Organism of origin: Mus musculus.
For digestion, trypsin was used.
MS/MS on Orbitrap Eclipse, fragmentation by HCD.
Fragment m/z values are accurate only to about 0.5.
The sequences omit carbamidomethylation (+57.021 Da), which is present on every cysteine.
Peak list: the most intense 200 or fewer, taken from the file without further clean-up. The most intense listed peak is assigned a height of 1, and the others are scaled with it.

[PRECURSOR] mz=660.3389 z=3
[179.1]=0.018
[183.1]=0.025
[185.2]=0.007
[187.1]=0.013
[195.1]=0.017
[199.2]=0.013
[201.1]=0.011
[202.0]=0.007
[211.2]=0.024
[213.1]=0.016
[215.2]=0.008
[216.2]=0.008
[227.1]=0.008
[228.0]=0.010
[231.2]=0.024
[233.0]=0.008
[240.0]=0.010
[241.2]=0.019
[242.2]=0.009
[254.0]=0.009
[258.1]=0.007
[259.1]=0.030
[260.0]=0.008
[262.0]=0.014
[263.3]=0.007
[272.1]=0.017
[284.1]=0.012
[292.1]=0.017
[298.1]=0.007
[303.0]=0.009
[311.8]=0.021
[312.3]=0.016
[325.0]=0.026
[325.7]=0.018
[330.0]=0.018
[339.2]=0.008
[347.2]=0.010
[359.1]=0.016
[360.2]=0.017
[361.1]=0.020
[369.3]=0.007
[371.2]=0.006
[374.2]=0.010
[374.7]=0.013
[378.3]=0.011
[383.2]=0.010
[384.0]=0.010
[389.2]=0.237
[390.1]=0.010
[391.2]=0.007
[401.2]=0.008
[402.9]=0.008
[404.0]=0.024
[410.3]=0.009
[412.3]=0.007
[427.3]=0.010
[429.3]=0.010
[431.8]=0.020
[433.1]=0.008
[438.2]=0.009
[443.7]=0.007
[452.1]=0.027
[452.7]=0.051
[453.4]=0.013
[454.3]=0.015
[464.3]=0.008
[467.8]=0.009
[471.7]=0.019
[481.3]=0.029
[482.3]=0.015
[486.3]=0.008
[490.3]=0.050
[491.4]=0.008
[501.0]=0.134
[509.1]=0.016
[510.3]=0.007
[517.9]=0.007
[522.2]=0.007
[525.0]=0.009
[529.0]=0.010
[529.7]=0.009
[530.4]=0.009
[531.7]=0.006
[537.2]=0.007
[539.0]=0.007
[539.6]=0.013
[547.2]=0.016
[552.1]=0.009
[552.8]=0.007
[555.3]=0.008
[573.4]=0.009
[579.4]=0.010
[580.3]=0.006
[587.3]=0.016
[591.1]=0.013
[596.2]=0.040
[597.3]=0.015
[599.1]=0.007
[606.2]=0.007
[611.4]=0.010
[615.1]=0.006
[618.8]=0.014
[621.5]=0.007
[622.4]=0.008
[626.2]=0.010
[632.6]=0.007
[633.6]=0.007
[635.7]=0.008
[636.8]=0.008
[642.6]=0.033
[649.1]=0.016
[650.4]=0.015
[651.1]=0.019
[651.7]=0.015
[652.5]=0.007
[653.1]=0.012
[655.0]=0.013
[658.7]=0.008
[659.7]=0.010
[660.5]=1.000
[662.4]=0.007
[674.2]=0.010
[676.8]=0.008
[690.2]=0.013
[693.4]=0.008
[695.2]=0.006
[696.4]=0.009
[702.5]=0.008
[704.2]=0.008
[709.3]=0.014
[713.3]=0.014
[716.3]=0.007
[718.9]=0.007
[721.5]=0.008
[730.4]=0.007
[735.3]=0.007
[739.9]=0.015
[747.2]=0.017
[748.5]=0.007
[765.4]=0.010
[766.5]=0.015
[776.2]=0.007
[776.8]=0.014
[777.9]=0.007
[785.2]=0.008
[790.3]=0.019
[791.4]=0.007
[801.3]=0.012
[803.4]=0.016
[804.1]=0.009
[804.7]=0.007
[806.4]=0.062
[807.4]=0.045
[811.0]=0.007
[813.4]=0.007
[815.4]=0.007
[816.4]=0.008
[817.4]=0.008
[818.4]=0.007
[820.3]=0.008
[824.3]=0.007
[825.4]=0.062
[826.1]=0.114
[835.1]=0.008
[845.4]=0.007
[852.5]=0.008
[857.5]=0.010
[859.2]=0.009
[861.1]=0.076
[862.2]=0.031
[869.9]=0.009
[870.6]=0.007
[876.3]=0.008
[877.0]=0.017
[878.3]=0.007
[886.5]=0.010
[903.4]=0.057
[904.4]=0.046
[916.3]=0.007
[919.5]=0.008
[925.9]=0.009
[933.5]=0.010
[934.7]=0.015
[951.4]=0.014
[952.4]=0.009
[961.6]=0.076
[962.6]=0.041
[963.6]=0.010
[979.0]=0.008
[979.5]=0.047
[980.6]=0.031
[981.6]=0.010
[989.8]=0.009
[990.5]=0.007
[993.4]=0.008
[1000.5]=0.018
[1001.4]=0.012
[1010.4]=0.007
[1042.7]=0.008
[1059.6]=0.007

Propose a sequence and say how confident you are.
LEMQFRVPGDQTSTTIR
Estimated confidence: secure, 98%

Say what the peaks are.
* 389.2 = y3 +TIR
* 490.3 = y4 +T
* 806.4 = y7 +QTS
* 374.2 = b3 +LEM
* 501.0 = b8++
* 390.1 = y3 isotope
* 491.4 = y4 isotope